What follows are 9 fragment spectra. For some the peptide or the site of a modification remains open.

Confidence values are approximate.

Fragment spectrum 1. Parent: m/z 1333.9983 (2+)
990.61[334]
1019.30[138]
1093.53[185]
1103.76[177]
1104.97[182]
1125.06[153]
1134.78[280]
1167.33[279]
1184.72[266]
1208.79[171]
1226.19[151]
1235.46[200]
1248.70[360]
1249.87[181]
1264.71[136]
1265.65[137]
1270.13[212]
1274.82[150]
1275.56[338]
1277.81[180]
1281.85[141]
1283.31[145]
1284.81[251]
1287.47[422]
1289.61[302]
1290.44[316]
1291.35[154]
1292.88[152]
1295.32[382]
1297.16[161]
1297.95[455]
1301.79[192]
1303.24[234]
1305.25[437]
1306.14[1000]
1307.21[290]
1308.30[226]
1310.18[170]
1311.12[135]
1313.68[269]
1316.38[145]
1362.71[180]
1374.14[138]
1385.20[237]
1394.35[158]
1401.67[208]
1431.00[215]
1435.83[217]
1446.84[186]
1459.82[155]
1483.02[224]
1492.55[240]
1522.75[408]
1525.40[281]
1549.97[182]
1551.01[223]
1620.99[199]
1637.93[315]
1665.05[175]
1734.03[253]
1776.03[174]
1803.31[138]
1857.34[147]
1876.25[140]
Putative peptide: GDEGEEEQEDDEGEEEEEEVEAR
Assignment confidence: 0.60
Alternative assignments: none
Identified fragments: 990.61 y8, 1248.70 y10, 1362.71 b12, 1401.67 b13-H2O, 1249.87 y10 13C

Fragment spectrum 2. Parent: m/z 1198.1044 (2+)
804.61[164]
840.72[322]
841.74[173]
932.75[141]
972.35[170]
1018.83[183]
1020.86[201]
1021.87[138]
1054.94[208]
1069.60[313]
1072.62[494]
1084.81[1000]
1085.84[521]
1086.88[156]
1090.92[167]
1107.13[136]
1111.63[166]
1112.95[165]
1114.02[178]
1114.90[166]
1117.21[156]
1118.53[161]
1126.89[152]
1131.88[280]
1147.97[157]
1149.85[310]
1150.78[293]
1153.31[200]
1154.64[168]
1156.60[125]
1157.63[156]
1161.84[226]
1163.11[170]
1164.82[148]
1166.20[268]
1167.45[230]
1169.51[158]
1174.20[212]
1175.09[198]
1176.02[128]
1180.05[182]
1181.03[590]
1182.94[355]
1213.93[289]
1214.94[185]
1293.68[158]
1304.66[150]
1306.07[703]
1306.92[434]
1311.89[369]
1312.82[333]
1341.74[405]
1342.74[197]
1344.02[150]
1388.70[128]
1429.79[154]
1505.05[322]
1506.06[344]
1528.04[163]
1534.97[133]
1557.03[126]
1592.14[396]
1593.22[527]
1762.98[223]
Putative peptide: VAAQGYTLSYQEPM[+15.9949]PVEQLVR
Assignment confidence: 0.90
Alternative assignments: none
Bond coverage: 6 of 20
Identified fragments: 840.72 y7, 1084.81 y9, 1213.93 y10, 1341.74 y11, 1505.05 y12, 1592.14 y13, 804.61 b8, 1054.94 b10, 1182.94 b11, 1311.89 b12, 1164.82 b11-H2O, 841.74 y7 13C, 1085.84 y9 13C, 1214.94 y10 13C, 1312.82 b12 13C, 1342.74 y11 13C, 1506.06 y12 13C

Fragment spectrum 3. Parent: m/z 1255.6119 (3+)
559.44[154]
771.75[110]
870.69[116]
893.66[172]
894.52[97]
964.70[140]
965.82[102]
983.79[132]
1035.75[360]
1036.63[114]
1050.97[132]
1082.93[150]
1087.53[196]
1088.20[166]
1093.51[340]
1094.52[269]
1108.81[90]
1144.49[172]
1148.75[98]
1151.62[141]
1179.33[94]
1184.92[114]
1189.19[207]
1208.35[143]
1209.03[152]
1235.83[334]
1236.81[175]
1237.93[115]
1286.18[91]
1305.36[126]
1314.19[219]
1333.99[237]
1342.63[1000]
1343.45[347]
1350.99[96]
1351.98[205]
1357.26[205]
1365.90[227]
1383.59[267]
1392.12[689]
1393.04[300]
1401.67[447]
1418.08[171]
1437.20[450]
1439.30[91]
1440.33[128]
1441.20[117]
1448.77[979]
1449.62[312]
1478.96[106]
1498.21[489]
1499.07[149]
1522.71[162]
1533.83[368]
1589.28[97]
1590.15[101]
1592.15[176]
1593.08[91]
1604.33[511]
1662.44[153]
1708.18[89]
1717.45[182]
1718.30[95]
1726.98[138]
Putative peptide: SLLEEQAVIVGGSNHSHATQDLQDSIAAGNYPEWK
Assignment confidence: 0.90
Alternative assignments: none
Bond coverage: 16 of 34
Identified fragments: 559.44 y4, 893.66 y7, 964.70 y8, 1035.75 y9, 1148.75 y10, 1235.83 y11, 1350.99 y12, 1478.96 y13, 1592.15 y14, 1184.92 y21^2+, 1392.12 y26^2+, 1498.21 y28^2+, 1151.62 y32^3+, 771.75 b7, 870.69 b8, 983.79 b9, 1082.93 b10, 1144.49 b22^2+, 1208.35 b23^2+, 1365.90 b26^2+, 1401.67 b27^2+, 1437.20 b28^2+, 1522.71 b30^2+, 1708.18 b33-H2O^2+, 894.52 y7 13C, 965.82 y8 13C, 1036.63 y9 13C, 1236.81 y11 13C, 1593.08 y14 13C

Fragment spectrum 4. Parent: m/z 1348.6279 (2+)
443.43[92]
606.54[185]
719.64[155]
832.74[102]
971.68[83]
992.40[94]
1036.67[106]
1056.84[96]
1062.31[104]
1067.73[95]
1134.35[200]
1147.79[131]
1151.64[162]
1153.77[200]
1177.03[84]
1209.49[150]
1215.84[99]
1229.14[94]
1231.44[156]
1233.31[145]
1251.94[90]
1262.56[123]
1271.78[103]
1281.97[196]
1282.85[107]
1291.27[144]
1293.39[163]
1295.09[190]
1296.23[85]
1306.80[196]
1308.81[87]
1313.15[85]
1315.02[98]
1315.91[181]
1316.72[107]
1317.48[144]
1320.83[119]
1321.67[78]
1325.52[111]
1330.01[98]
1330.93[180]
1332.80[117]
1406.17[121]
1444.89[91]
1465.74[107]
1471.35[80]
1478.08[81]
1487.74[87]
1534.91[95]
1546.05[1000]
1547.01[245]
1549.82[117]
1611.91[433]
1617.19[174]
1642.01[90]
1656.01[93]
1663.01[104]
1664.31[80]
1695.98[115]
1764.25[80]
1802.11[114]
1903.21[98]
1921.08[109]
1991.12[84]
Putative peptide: WNFDGSSTGQAPGEDSEVILYPQAK
Assignment confidence: 0.90
Alternative assignments: none
Bond coverage: 9 of 24
Identified fragments: 443.43 y4, 606.54 y5, 719.64 y6, 832.74 y7, 1147.79 y10, 1546.05 y14, 1802.11 y17, 1903.21 y18, 1067.73 y21^2+, 1151.64 b11, 1549.82 b15, 1547.01 y14 13C

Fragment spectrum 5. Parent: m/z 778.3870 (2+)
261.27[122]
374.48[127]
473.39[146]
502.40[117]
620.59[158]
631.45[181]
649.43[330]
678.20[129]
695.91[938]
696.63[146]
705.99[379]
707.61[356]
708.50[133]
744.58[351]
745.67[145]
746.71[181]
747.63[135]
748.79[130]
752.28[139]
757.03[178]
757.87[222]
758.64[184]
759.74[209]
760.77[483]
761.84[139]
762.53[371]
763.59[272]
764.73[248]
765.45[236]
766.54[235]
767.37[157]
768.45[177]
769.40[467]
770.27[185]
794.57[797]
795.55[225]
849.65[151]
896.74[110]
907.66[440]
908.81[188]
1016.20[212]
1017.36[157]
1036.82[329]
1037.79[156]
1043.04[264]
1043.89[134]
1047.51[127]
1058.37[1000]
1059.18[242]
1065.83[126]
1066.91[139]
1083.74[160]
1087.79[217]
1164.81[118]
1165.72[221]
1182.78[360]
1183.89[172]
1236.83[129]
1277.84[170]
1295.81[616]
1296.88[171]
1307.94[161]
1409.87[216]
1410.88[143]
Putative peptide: TFAAEEISSM[+15.9949]VLNK
Assignment confidence: 0.99
Alternative assignments: none
Bond coverage: 12 of 13
Identified fragments: 261.27 y2, 374.48 y3, 473.39 y4, 620.59 y5, 707.61 y6, 794.57 y7, 907.66 y8, 1036.82 y9, 1165.72 y10, 1236.83 y11, 1307.94 y12, 649.43 b6, 762.53 b7, 849.65 b8, 1083.74 b10, 1182.78 b11, 1295.81 b12, 1409.87 b13, 502.40 b5-H2O, 631.45 b6-H2O, 744.58 b7-H2O, 1277.84 b12-H2O, 769.40 prec-H2O^2+, 708.50 y6 13C, 745.67 b7-H2O 13C, 795.55 y7 13C, 908.81 y8 13C, 1037.79 y9 13C, 1183.89 b11 13C, 1296.88 b12 13C, 1410.88 b13 13C

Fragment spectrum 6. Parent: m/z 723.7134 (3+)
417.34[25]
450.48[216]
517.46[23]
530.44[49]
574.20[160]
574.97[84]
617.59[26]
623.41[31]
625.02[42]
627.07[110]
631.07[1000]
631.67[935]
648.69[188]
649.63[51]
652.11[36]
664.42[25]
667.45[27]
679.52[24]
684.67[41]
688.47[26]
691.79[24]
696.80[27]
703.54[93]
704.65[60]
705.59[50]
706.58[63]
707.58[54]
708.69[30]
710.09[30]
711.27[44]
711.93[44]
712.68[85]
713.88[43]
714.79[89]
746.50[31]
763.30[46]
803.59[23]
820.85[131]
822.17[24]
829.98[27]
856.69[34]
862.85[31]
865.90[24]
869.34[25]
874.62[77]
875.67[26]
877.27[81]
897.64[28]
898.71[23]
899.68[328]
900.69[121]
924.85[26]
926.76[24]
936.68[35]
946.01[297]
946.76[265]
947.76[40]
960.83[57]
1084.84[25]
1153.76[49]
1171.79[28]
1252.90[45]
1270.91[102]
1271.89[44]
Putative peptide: GMEVIDTGAPLSVPVGEATLGR
Assignment confidence: 0.99
Alternative assignments: none
Bond coverage: 11 of 21
Identified fragments: 517.46 y5, 703.54 y7, 899.68 y9, 450.48 y9^2+, 648.69 y13^2+, 712.68 y15^2+, 820.85 y17^2+, 877.27 y18^2+, 926.76 y19^2+, 417.34 b4, 530.44 b5, 746.50 b7, 803.59 b8, 874.62 b9, 1084.84 b11, 1171.79 b12, 1270.91 b13, 627.07 b13-H2O^2+, 875.67 b9 13C, 900.69 y9 13C, 1271.89 b13 13C

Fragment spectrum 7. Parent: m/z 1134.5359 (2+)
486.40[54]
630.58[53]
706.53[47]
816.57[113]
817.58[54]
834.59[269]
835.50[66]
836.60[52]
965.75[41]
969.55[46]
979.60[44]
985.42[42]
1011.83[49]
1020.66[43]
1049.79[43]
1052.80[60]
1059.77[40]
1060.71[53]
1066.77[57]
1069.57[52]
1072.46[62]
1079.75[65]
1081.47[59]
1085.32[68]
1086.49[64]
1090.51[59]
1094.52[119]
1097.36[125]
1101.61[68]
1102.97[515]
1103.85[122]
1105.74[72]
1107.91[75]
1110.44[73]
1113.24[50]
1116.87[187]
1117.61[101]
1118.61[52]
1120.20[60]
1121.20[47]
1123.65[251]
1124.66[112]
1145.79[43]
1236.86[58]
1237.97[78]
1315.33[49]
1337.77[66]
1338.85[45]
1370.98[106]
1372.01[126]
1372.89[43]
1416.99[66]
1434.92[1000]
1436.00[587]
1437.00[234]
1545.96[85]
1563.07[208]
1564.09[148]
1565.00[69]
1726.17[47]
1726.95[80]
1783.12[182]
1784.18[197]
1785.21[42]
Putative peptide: M[+15.9949]PPAVGHQPTLGTEM[+15.9949]GSLQER
Assignment confidence: 0.90
Alternative assignments: none
Bond coverage: 7 of 20
Identified fragments: 965.75 y8, 1066.77 y9, 1123.65 y10, 1236.86 y11, 1337.77 y12, 1434.92 y13, 1563.07 y14, 706.53 b7, 834.59 b8, 1145.79 b11, 1105.74 y10-H2O, 1416.99 y13-H2O, 1545.96 y14-NH3, 816.57 b8-H2O, 835.50 b8 13C, 1124.66 y10 13C, 1338.85 y12 13C, 1436.00 y13 13C, 1564.09 y14 13C

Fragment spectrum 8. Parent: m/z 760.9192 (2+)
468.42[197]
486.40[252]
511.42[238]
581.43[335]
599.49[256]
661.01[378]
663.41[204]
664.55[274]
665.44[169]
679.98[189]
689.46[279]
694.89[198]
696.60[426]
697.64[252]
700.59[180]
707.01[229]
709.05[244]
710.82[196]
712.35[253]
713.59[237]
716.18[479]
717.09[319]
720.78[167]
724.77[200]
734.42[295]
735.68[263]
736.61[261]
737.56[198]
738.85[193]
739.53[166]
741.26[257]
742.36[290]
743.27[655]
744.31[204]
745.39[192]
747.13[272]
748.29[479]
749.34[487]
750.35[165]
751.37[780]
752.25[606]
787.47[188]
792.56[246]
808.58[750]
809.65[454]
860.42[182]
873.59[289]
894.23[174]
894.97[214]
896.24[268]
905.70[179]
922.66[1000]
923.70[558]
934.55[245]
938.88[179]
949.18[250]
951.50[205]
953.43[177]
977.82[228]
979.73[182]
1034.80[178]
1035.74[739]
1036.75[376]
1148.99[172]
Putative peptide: SITAILNPTVNSYK
Assignment confidence: 0.99
Alternative assignments: none
Bond coverage: 5 of 13
Identified fragments: 511.42 y4, 808.58 y7, 922.66 y8, 1035.74 y9, 661.01 y12^2+, 486.40 b5, 599.49 b6, 468.42 b5-H2O, 581.43 b6-H2O, 792.56 b8-H2O, 809.65 y7 13C, 923.70 y8 13C, 1036.75 y9 13C

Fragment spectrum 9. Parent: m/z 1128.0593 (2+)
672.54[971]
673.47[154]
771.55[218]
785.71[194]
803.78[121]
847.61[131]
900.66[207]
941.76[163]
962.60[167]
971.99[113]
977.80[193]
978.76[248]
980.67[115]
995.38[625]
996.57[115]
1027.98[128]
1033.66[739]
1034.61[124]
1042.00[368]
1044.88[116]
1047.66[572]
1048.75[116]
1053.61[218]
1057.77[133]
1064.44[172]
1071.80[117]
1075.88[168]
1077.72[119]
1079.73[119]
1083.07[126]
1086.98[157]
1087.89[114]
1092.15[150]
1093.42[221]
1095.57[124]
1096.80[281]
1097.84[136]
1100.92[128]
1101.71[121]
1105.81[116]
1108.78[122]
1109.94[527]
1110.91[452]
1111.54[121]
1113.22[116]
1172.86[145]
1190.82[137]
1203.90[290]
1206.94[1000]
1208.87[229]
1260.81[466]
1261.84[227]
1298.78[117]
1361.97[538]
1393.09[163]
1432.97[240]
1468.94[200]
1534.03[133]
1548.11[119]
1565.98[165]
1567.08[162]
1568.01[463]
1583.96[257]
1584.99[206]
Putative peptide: VTM[+15.9949]LSSSTATGGVFDLPEDLAK
Assignment confidence: 0.99
Alternative assignments: none
Bond coverage: 10 of 21
Identified fragments: 672.54 y6, 785.71 y7, 900.66 y8, 1047.66 y9, 1203.90 y11, 1260.81 y12, 1361.97 y13, 1432.97 y14, 1534.03 y15, 995.38 b10, 1109.94 b12, 1208.87 b13, 1583.96 b16, 977.80 b10-H2O, 1190.82 b13-H2O, 1565.98 b16-H2O, 673.47 y6 13C, 996.57 b10 13C, 1048.75 y9 13C, 1110.91 b12 13C, 1261.84 y12 13C, 1567.08 b16-H2O 13C, 1584.99 b16 13C

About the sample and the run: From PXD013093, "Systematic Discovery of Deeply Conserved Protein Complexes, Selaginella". The sample under study is from Selaginella moellendorffii. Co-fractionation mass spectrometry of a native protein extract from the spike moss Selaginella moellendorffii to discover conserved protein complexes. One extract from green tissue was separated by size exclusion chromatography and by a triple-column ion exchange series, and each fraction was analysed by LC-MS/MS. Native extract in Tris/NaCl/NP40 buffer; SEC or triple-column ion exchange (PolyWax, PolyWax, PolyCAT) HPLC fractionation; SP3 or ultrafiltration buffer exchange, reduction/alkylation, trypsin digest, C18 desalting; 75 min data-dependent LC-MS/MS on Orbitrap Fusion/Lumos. Digestion of the proteins employed trypsin. The instrument in this experiment was Orbitrap Fusion Lumos. Expect fragment mass errors of up to 0.5 m/z.